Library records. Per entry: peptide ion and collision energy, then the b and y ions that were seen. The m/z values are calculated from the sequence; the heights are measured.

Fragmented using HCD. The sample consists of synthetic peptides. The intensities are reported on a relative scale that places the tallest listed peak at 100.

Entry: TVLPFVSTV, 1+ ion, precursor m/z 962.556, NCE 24
201.123(1.7) <b2>
219.134(0.3) <y2>
306.166(0.2) <y3>
314.207(2.4) <b3>
405.234(1.3) <y4>
411.260(2.1) <b4>
552.303(0.4) <y5>
558.329(8.3) <b5>
649.356(100.0) <y6>
657.397(41.3) <b6>
744.429(10.5) <b7>
762.440(21.8) <y7>
845.477(7.3) <b8>

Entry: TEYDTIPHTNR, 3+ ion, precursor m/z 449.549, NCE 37
175.119(22.8) <y1>
231.098(16.9) <b2>
264.138(12.8) <y4 2+>
289.162(4.5) <y2>
312.664(31.3) <y5 2+>
390.210(14.4) <y3>
527.268(13.5) <y4>
624.321(100.0) <y5>
737.405(3.6) <y6>
838.453(4.1) <y7>
953.480(5.0) <y8>

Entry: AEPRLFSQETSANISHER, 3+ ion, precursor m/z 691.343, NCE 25
175.119(14.0) <y1>
201.087(39.3) <b2>
264.630(9.3) <y4 2+>
304.162(9.3) <y2>
413.712(18.2) <y7 2+>
441.220(11.1) <y3>
465.246(11.9) <b8 2+>
507.752(42.9) <y9 2+>
528.253(100.0) <y4>
529.767(17.5) <b9 2+>
572.273(15.9) <y10 2+>
580.291(42.1) <b10 2+>
641.337(41.8) <y5>
659.325(35.0) <b12 2+>
714.393(18.8) <b6>
716.347(40.9) <b13 2+>
755.379(87.9) <y6>
772.889(14.0) <b14 2+>
826.417(63.5) <y7>
913.449(80.7) <y8>
929.484(15.3) <b8>
936.472(84.2) <y16 2+>
949.456(29.7) <b17 2+>
1014.496(58.4) <y9>
1058.526(45.1) <b9>
1159.574(17.8) <b10>
1431.686(17.4) <b13>

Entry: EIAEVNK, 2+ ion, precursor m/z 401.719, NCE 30
147.113(39.8) <y1>
243.134(5.0) <b2>
261.156(59.2) <y2>
280.656(3.9) <y5 2+>
360.224(57.3) <y3>
489.267(39.4) <y4>
542.282(6.9) <b5>
560.304(100.0) <y5>

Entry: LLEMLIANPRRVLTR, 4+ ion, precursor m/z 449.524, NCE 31
175.119(2.3) <y1>
227.175(9.3) <b2>
276.167(0.2) <y2>
322.714(1.3) <y5 2+>
337.877(0.4) <y8 3+>
356.218(1.5) <b3>
361.556(1.2) <y9 3+>
389.251(0.2) <y3>
399.251(4.5) <y10 3+>
436.946(11.0) <y11 3+>
449.291(2.0) <y7 2+>
480.626(30.6) <y12 3+>
487.258(0.5) <b4>
488.319(1.1) <y4>
506.312(1.4) <y8 2+>
523.640(100.0) <y13 3+>
541.831(6.7) <y9 2+>
561.335(35.5) <y14 3+>
598.373(7.9) <y10 2+>
654.915(10.3) <y11 2+>
713.427(0.2) <b6>
720.435(5.2) <y12 2+>
784.956(1.9) <y13 2+>

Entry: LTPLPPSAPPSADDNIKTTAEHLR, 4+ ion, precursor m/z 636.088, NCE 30
175.119(8.6) <y1>
215.139(21.9) <b2>
288.203(1.7) <y2>
312.192(3.4) <b3>
425.262(6.8) <y3>
425.276(6.8) <b4>
478.270(4.6) <y8 2+>
554.305(3.2) <y4>
556.616(9.1) <y15 3+>
588.967(100.0) <y16 3+>
625.342(5.9) <y5>
649.347(7.0) <y11 2+>
674.008(11.9) <y19 3+>
706.359(93.6) <y20 3+>
726.389(7.8) <y6>
742.379(8.4) <y13 2+>
777.451(16.5) <b8>
785.895(17.3) <y14 2+>
827.437(18.4) <y7>
834.421(70.5) <y15 2+>
882.947(32.1) <y16 2+>
918.466(4.6) <y17 2+>
955.532(7.0) <y8>
1010.508(3.6) <y19 2+>

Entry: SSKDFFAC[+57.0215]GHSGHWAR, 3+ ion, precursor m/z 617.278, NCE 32
175.071(7.0) <b2>
175.119(28.3) <y1>
246.156(16.5) <y2>
285.151(7.6) <y4 2+>
303.166(6.0) <b3>
357.178(3.7) <y6 2+>
418.193(25.0) <b4>
425.707(9.7) <y7 2+>
432.235(19.7) <y3>
454.218(10.4) <y8 2+>
534.233(36.2) <y9 2+>
565.262(10.8) <b5>
569.294(13.3) <y4>
569.752(55.0) <y10 2+>
626.316(42.0) <y5>
641.269(3.7) <b12 2+>
643.286(73.9) <y11 2+>
712.330(5.0) <b6>
713.348(89.4) <y6>
716.820(64.7) <y12 2+>
774.333(100.0) <y13 2+>
783.367(3.6) <b7>
838.381(26.1) <y14 2+>
850.407(22.7) <y7>
907.428(47.8) <y8>
1067.459(41.3) <y9>
1138.496(29.3) <y10>
1285.564(4.0) <y11>

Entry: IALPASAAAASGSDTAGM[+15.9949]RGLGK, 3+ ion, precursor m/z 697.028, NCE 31
147.113(3.8) <y1>
185.128(87.9) <b2>
204.134(5.6) <y2>
298.213(14.0) <b3>
374.240(1.9) <y4>
453.745(4.3) <y9 2+>
466.302(0.8) <b5>
530.341(1.6) <y5>
554.774(1.6) <y11 2+>
583.285(4.2) <y12 2+>
626.801(9.3) <y13 2+>
662.320(13.4) <y14 2+>
677.376(1.2) <y6>
697.838(37.0) <y15 2+>
733.357(23.9) <y16 2+>
768.875(12.8) <y17 2+>
805.435(3.9) <y8>
812.391(35.8) <y18 2+>
847.910(23.3) <y19 2+>
896.436(100.0) <y20 2+>
906.483(6.4) <y9>
952.978(6.9) <y21 2+>
988.497(5.2) <y22 2+>
1021.510(2.7) <y10>
1108.542(1.6) <y11>
1165.563(6.4) <y12>
1252.595(8.7) <y13>
1323.632(6.5) <y14>
1394.669(3.9) <y15>
1465.706(2.3) <y16>

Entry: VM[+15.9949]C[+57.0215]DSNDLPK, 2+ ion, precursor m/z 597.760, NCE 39
147.113(21.3) <y1>
244.166(100.0) <y2>
247.111(14.6) <b2>
357.250(12.6) <y3>
407.142(2.0) <b3>
472.277(4.0) <y4>
522.169(1.6) <b4>
586.320(3.0) <y5>
673.352(11.0) <y6>
788.378(8.9) <y7>
948.409(11.9) <y8>
1095.445(0.7) <y9>

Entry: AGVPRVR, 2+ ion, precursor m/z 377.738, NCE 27
129.066(21.3) <b2>
175.119(100.0) <y1>
228.134(10.5) <b3>
264.174(88.5) <y4 2+>
313.708(9.5) <y5 2+>
342.219(22.1) <y6 2+>
481.288(25.9) <b5>
527.341(78.6) <y4>
580.357(13.0) <b6>

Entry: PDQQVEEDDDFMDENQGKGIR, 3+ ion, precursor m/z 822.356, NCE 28
175.119(15.2) <y1>
213.087(21.6) <b2>
288.203(3.0) <y2>
341.146(30.9) <b3>
345.224(20.9) <y3>
386.725(5.4) <y7 2+>
451.246(14.9) <y8 2+>
469.204(44.6) <b4>
508.760(9.8) <y9 2+>
530.341(13.4) <y5>
568.273(36.7) <b5>
574.280(3.3) <y10 2+>
647.814(20.5) <y11 2+>
658.399(4.7) <y6>
697.315(14.2) <b6>
705.328(14.0) <y12 2+>
762.841(15.3) <y13 2+>
772.442(17.4) <y7>
820.354(24.0) <y14 2+>
826.358(5.5) <b7>
884.876(34.5) <y15 2+>
901.485(16.4) <y8>
941.385(11.0) <b8>
949.397(100.0) <y16 2+>
998.931(69.7) <y17 2+>
1016.512(28.0) <y9>
1062.961(27.7) <y18 2+>
1126.990(12.7) <y19 2+>
1147.552(16.9) <y10>
1171.439(13.5) <b10>
1184.503(17.8) <y20 2+>
1294.621(4.7) <y11>
1318.507(4.4) <b11>

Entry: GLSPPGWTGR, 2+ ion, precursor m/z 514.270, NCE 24
171.113(7.6) <b2>
175.119(0.5) <y1>
232.140(0.4) <y2>
258.145(7.1) <b3>
333.188(1.6) <y3>
337.174(5.3) <y6 2+>
355.198(0.6) <b4>
385.701(100.0) <y7 2+>
429.217(29.0) <y8 2+>
452.250(0.3) <b5>
519.267(0.5) <y4>
576.289(2.8) <y5>
673.342(22.9) <y6>
695.351(0.4) <b7>
770.394(18.2) <y7>
796.399(0.3) <b8>
857.426(7.9) <y8>

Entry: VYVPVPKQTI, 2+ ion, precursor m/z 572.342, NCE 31
132.102(3.5) <y1>
233.150(2.4) <y2>
263.139(100.0) <b2>
293.682(2.0) <y5 2+>
361.208(5.0) <y3>
362.207(6.5) <b3>
391.742(12.0) <y7 2+>
392.242(2.1) <b7 2+>
441.276(1.7) <y8 2+>
459.260(3.9) <b4>
489.303(3.3) <y4>
586.356(96.9) <y5>
685.424(6.9) <y6>
782.477(54.5) <y7>
783.476(13.8) <b7>
881.545(7.1) <y8>

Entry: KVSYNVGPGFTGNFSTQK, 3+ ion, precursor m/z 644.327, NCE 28
147.113(45.5) <y1>
275.171(7.6) <y2>
346.192(9.2) <b6 2+>
374.703(10.0) <b7 2+>
376.219(16.2) <y3>
441.719(13.5) <y8 2+>
463.251(22.1) <y4>
575.798(12.8) <b11 2+>
592.291(100.0) <y11 2+>
604.309(19.7) <b12 2+>
610.320(26.5) <y5>
620.801(35.6) <y12 2+>
691.377(39.4) <b6>
724.362(25.4) <y6>
748.399(82.2) <b7>
778.381(14.1) <b15 2+>
781.384(77.5) <y7>
828.904(11.6) <b16 2+>
882.432(74.6) <y8>
902.473(43.9) <b9>
1049.542(14.6) <b10>
1086.521(23.9) <y10>
1183.574(10.7) <y11>